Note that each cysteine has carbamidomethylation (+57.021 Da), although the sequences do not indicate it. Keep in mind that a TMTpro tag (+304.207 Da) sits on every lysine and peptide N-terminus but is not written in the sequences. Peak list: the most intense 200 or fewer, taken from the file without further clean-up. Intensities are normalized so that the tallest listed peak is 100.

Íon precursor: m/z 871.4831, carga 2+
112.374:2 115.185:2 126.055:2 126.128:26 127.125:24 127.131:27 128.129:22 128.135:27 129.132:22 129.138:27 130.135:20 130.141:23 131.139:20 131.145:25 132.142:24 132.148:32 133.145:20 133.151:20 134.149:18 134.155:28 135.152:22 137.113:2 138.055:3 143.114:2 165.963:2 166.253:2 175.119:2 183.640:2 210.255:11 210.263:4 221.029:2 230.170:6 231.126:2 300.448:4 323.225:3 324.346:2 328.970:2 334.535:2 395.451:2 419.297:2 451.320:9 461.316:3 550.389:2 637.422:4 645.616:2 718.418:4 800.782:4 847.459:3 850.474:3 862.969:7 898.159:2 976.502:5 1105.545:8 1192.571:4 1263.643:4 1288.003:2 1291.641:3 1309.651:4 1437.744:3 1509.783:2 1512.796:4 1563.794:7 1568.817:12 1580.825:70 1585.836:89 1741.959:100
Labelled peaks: 451.320: y1 | 550.389: y2 | 637.422: y3 | 461.316: b1 | 718.418: b3 | 847.459: b4 | 976.502: b5 | 1105.545: b6 | 1192.571: b7 | 1291.641: b8 | 1263.643: y8-H2O | 862.969: parent-NH3^2 | 1741.959: parent | 126.128: tag reporter | 127.125: tag reporter | 127.131: tag reporter | 128.129: tag reporter | 128.135: tag reporter | 129.132: tag reporter | 129.138: tag reporter | 130.135: tag reporter | 130.141: tag reporter | 131.139: tag reporter | 131.145: tag reporter | 132.142: tag reporter | 132.148: tag reporter | 133.145: tag reporter | 133.151: tag reporter | 134.149: tag reporter | 134.155: tag reporter | 135.152: tag reporter
Candidate: RQEEEESVK
Confidence: probable
Mods: only the fixed ones
Chemical formula: C61[13C]14H126N16[15N]4O26
Theoretical neutral mass: 1740.9503 Da
Error: +0.8 ppm
Cleavages seen: 7 of 8
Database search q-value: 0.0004
From protein: YTH domain-containing family protein 2 (YTHDF2, Q9Y5A9)
Location: 563-571
Residues the ladder does not order: Q2-E3

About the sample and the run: The biological source of the sample is Homo sapiens. Protease: trypsin. The mass spectrometer was Q Exactive HF-X. Processing: isotope clusters collapsed and converted to charge 1; other peaks left as measured.